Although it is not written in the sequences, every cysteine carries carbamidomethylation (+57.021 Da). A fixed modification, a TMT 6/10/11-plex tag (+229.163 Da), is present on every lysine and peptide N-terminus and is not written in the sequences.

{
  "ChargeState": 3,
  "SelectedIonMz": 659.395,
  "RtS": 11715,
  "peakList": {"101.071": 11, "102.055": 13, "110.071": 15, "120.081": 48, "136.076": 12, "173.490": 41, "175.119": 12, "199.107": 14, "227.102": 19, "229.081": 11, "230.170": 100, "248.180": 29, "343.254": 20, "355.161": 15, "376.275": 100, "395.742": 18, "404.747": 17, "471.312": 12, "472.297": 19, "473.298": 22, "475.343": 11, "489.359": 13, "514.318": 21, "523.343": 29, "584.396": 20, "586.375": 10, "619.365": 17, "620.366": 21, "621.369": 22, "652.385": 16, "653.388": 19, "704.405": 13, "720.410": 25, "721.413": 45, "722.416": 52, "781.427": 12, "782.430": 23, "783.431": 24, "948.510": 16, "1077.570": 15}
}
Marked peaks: y1 +K = 376.275, b1 +I = 343.254, b3 +GA = 471.312, b4 +I = 584.396, b6²⁺ +HS = 404.747, y5-NH3 = 721.413, y10-H2O²⁺ = 619.365, b6-H2O²⁺ = 395.742, precursor-H2O³⁺ = 653.388, immonium H = 110.071, immonium F = 120.081, cleaved tag = 230.170
Sequences that fit:
- IGAIHSLIFGGFASK (prob. 0.90)
Modified residues: only the fixed ones; Elemental formula: C88[13C]8H152N20[15N]2O22; Monoisotopic mass: 1975.1661 Da; Intensity explained: 44%; Backbone bonds with an ion: 5 of 14; Neutral mass: 1975.163 Da; Order taken from the database: G2-A3, H5-S6, L7-S14

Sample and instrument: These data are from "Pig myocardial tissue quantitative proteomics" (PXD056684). Species sampled: Sus scrofa domesticus. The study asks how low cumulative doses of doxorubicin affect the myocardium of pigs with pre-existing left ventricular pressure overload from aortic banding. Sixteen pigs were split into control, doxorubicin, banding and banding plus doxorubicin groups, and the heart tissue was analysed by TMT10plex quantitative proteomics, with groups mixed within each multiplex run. Sample conditions: strain: Large White; material: myocardial tissue. The proteins underwent trypsin digestion. Run on Orbitrap Fusion, fragmented with HCD.